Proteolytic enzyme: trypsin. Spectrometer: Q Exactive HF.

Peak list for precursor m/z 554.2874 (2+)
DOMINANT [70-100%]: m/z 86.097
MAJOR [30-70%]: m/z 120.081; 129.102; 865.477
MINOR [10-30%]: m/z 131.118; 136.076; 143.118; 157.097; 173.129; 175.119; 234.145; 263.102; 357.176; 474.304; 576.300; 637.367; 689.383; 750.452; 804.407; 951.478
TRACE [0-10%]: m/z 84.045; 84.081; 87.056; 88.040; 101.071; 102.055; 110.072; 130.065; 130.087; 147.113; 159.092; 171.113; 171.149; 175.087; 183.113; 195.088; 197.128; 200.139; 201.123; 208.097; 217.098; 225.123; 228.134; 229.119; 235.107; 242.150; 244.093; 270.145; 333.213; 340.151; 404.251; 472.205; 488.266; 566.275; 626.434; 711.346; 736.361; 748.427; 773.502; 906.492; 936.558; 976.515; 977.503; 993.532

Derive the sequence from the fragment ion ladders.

Precursor m/z 554.2874, charge 2+, neutral mass 1106.560 Da.

The y series goes from the C-terminus, and its starting value is water plus a proton (19.018):
y1 147.113: +128.095 = K
y2 234.145: +87.032 = S
y3 333.213: +99.068 = V
y4 404.251: +71.038 = A
y6 576.300: +172.049 = tentatively D + G, order unknown
y7 689.383: +113.083 = L/I
y8 804.407: +115.024 = D
y9 951.478: +147.071 = F
MH+ - last y ion: 156.09 = tentatively R, or G + V, order unknown

Combined: <gap 156.09>FDL<gap 172.049>AVSK. These steps give only the mass of each gap. Mass does not tell L from I, so L stands for either.

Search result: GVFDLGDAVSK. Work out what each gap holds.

GV accounts for the 156.09 gap (calc. 156.090).
GD accounts for the 172.049 gap (calc. 172.048).
Calculated mass 1106.561 Da; observed 1106.560 Da.

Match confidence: confident, 99%
Peak labels: 147.113 -> y1 +K; 234.145 -> y2 +S; 333.213 -> y3 +V; 404.251 -> y4 +A; 576.300 -> y6 +GD; 689.383 -> y7 +L; 804.407 -> y8 +D; 951.478 -> y9 +F; 157.097 -> b2 +GV; 130.087 -> y1-NH3; 129.102 -> a2; 143.118 -> internal LG-CO; 171.113 -> internal LG; 201.123 -> internal DL-CO; 229.119 -> internal DL; 235.107 -> internal FD-CO; 244.093 -> internal GDA; 263.102 -> internal FD; 84.081 -> K-NH3 immonium; 86.097 -> L/I immonium; 88.040 -> D immonium; 120.081 -> F immonium
Likely interfering peptide: LQDLYSIVR (2+), giving 175.119 -> y1; 242.150 -> b2; 357.176 -> b3; 474.304 -> y4; 637.367 -> y5; 750.452 -> y6; 865.477 -> y7; 993.532 -> y8